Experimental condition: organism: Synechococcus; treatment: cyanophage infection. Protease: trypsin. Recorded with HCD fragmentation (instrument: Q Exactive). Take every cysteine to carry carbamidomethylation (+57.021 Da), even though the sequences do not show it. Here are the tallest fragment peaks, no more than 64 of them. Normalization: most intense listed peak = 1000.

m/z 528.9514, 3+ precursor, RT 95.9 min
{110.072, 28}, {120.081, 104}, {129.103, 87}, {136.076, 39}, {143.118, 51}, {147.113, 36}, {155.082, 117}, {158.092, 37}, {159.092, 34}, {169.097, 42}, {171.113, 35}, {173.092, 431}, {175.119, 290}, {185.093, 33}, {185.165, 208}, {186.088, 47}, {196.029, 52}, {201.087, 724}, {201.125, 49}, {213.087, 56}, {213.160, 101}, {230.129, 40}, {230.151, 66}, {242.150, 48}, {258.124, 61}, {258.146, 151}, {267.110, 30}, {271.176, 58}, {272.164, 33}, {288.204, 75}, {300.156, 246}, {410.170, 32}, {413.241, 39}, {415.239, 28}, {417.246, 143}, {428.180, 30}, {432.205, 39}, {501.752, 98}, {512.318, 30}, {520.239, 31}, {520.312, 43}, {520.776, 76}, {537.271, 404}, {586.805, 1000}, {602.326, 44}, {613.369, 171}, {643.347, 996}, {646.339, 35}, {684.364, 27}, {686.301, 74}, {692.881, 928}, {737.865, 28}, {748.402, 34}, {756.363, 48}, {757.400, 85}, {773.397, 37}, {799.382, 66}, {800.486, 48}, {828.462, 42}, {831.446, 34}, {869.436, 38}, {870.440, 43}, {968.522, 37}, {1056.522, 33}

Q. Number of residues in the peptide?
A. Number of residues: 14.

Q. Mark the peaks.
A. {"int. VA-CO": 143.12, "y1-NH3": 158.09, "int. VA": 171.11, "a2": 173.09, "y1": 175.12, "int. VI-CO": 185.17, "int. AN": 186.09, "b2": 201.09, "int. VI": 213.16, "int. VAA": 242.15, "y4-NH3^2": 258.12, "a3": 272.16, "b3": 300.16, "b4": 413.24, "y3": 417.25, "y8^2": 501.75, "y9^2": 537.27, "y10^2": 586.81, "y11^2": 643.35, "y12-NH3^2": 684.36, "y12^2": 692.88, "y13-H2O^2": 748.40, "y13^2": 757.40}

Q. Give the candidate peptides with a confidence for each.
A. AEVIVAANREDLER
Confidence in the match: near certain